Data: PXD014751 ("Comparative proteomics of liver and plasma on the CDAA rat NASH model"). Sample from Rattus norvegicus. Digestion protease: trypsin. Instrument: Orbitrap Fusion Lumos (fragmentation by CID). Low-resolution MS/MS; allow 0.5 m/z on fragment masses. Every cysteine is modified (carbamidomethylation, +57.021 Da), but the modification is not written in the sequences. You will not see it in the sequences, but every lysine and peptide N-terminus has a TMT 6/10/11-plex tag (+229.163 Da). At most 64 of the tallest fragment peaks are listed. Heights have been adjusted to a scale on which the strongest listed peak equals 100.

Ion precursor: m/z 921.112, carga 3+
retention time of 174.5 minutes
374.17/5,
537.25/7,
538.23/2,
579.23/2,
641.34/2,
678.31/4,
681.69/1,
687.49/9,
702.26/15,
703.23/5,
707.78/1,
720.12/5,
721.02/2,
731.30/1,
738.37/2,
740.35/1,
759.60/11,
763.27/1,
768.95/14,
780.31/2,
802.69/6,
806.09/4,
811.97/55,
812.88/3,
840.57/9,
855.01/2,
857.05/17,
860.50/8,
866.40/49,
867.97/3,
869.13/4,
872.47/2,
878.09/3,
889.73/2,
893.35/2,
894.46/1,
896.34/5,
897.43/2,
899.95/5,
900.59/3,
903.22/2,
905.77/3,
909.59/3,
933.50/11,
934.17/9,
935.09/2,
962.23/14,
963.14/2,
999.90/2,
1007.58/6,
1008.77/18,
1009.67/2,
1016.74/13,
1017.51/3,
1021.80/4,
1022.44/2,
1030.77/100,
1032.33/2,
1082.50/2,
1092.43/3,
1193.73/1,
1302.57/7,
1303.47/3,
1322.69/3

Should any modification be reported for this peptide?
The answer is no.

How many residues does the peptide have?
Residues: 19.

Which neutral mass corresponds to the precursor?
The value is 2760.314 Da, the product of (m/z − 1.00728) and 3.

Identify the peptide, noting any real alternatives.
* GYESNINWEKGEGHPFEYF (confidence 99%)

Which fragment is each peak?
- 579.23: b3
- 687.49: b14^3
- 702.26: y5
- 703.23: y5+i
- 768.95: b16^3
- 780.31: b5
- 811.97: b17^3
- 840.57: b10^2
- 866.40: b18^3
- 878.09: y12^2
- 896.34: y7
- 897.43: y7+i
- 933.50: b12^2
- 962.23: b13^2
- 1007.58: b7
- 1030.77: b14^2
- 1082.50: y9
- 1322.69: b9

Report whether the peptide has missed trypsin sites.
1, C-terminal to K10.

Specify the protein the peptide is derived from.
Aldehyde oxidase 1 (Aox1, Q9Z0U5), residues 1139 to 1157.